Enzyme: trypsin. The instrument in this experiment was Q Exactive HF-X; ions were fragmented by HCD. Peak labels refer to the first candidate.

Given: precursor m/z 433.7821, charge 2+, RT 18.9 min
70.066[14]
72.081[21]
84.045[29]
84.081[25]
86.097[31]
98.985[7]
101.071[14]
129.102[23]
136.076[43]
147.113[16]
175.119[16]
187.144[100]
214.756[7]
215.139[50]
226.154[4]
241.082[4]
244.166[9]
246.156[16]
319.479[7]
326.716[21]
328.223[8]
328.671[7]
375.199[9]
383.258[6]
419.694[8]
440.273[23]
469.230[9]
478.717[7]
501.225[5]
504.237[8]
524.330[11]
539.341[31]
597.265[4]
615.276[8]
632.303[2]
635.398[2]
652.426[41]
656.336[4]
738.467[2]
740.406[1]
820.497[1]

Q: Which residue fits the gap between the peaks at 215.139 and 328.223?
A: Delta = 113.084; match: leucine or isoleucine (L/I) (residue mass 113.084).

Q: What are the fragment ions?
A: 147.113 y1; 440.273 y3; 539.341 y4; 652.426 y5; 326.716 y5^2; 383.258 y6^2; 215.139 b2; 328.223 b3; 129.102 y1-H2O; 635.398 y5-NH3; 187.144 a2; 72.081 imm V; 84.081 imm K-NH3; 86.097 imm L/I

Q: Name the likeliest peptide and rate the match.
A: TLLVHRK (confidence 99%)

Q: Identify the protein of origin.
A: RNA-splicing ligase RtcB homolog (Rtcb, Q99LF4), residues 369 to 375.

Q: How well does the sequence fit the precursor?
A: The expected m/z is 433.7822, making the error -0.1 ppm.

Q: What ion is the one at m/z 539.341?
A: The peak at m/z 539.341 is the ion y4, which here means the last 4 residues (VHRK), charge 1+.

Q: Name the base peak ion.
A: The identity of the m/z 187.144 peak is a2: the first 2 residues (TL), charge 1+, minus CO.